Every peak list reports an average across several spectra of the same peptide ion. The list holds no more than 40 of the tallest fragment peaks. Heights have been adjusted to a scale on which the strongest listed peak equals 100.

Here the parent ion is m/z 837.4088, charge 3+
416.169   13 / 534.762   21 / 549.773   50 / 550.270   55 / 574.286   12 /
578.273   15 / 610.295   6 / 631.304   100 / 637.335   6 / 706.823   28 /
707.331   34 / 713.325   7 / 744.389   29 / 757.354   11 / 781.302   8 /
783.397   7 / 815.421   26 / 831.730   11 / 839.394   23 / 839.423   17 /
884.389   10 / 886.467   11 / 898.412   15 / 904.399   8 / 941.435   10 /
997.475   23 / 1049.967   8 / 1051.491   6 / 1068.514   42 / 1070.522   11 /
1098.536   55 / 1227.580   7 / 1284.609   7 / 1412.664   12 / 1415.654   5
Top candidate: QLGQNLEDVASQEPDAALGN(+0.98)GGLGR
ID confidence: 0.90
Modified residues: deamidation on N20; Backbone bonds with an ion: 11 of 24
Peak assignments: internal ASQE = 416.169; y12++ = 549.773; y12++ 13C = 550.270; y6 = 574.286; y7 = 631.304; y15-NH3++ = 713.325; y8 = 744.389; y16++ = 757.354; b7 = 783.397; y9 = 815.421; precursor-NH3+++ = 831.730; y10 = 886.467; b8 = 898.412; b9 = 997.475; b10-NH3 = 1051.491; b10 = 1068.514; y12 = 1098.536; y13 = 1227.580

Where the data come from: The sample is from Zea mays. Fragmentation mode: CID.